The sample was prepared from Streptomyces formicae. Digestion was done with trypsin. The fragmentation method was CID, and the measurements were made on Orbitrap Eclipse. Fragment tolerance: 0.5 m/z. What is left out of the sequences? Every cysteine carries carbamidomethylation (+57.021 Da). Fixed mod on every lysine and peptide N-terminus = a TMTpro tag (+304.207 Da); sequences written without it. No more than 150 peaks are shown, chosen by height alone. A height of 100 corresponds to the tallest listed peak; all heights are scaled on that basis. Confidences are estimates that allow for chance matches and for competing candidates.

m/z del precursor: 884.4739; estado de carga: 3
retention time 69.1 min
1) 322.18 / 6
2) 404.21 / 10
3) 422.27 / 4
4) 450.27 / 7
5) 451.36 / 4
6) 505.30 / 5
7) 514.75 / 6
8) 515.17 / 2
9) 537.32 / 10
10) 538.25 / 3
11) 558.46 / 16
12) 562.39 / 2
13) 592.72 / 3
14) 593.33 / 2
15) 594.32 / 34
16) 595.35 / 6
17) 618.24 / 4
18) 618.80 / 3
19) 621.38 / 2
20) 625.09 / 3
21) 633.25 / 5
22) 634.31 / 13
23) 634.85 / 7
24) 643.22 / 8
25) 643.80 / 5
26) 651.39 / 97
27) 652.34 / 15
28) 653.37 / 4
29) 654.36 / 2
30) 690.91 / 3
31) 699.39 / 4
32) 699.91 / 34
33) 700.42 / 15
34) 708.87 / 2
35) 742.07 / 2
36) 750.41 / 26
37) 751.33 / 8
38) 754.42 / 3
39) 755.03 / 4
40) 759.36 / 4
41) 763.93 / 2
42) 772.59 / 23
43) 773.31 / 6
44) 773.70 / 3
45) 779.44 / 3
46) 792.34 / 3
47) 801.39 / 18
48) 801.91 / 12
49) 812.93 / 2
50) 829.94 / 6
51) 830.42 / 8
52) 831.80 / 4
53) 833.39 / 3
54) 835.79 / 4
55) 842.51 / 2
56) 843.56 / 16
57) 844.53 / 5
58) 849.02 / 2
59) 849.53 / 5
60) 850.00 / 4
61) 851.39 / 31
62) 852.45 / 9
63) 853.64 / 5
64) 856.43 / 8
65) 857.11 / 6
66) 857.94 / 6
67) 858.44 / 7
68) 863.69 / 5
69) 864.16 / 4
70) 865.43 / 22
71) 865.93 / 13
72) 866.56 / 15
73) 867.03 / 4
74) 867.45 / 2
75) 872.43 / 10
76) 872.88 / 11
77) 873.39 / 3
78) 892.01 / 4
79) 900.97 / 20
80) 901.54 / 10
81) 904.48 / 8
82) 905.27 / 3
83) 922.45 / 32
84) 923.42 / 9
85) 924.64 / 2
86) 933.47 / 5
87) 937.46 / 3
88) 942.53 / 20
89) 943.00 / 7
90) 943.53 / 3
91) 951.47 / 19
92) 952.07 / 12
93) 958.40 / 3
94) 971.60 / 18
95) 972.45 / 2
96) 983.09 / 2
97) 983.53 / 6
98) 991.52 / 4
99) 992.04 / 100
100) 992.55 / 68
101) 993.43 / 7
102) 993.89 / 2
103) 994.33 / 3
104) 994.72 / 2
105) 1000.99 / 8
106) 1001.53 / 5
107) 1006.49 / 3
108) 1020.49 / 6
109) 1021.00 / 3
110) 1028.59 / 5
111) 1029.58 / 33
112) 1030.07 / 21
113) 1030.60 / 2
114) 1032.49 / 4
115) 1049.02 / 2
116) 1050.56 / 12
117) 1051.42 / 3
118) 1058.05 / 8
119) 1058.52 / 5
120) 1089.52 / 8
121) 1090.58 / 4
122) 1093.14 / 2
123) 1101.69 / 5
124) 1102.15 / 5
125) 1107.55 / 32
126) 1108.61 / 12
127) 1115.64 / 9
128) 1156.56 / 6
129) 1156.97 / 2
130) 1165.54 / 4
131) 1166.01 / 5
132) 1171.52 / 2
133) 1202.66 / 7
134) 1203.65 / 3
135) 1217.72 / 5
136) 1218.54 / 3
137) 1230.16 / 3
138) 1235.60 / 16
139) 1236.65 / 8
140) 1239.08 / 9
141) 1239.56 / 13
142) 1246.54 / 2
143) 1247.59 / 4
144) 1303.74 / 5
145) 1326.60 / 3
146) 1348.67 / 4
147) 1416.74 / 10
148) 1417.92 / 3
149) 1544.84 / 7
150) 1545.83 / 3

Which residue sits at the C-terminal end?
Arginine (R).

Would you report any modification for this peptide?
No, none to report.

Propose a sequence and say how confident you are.
VTGPIAQGSSTLQGGAATVGGSQFR
Confidence: 0.99

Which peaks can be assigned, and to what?
322.18 -> y2, 404.21 -> b1, 450.27 -> y3, 505.30 -> b2, 537.32 -> y4, 538.25 -> y4 isotope, 558.46 -> b9++, 562.39 -> b3, 594.32 -> y5, 595.35 -> y5 isotope, 634.31 -> y6-NH3, 651.39 -> y6, 652.34 -> y6 isotope, 699.91 -> b12-H2O++, 750.41 -> y7, 751.33 -> y7 isotope, 772.59 -> b5, 801.39 -> b14++, 830.42 -> b15++, 843.56 -> b6, 844.53 -> b6 isotope, 851.39 -> y8, 852.45 -> y8 isotope, 865.43 -> b16++, 900.97 -> b17++, 904.48 -> y9-H2O, 922.45 -> y9, 923.42 -> y9 isotope, 942.53 -> b18-H2O++, 951.47 -> b18++, 971.60 -> b7, 972.45 -> b7 isotope, 992.04 -> b19-H2O++, 1000.99 -> b19++, 1028.59 -> b8, 1029.58 -> b20++, 1032.49 -> y11-H2O, 1050.56 -> y11, 1051.42 -> y11 isotope, 1107.55 -> y12, 1108.61 -> y12 isotope, 1115.64 -> b9, 1202.66 -> b10, 1203.65 -> b10 isotope, 1235.60 -> y13, 1236.65 -> y13 isotope, 1239.56 -> b24++, 1303.74 -> b11, 1348.67 -> y14, 1416.74 -> b12, 1417.92 -> b12 isotope, 1544.84 -> b13, 1545.83 -> b13 isotope

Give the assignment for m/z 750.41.
The ion observed at m/z 750.41 is y7. It represents the last 7 residues (VGGSQFR), charge 1+.

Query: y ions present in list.
y2, y3, y4, y5, y6, y7, y8, y9, y11, y12, y13 and y14.

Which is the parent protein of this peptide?
Htaa domain-containing protein (KY5_2269c, A0A291Q726), residues 56 to 80.

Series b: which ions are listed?
b1, b2, b3, b5, b6, b7, b8, b9, b10, b11, b12, b13, b14, b15, b16, b17, b18, b19, b20 and b24.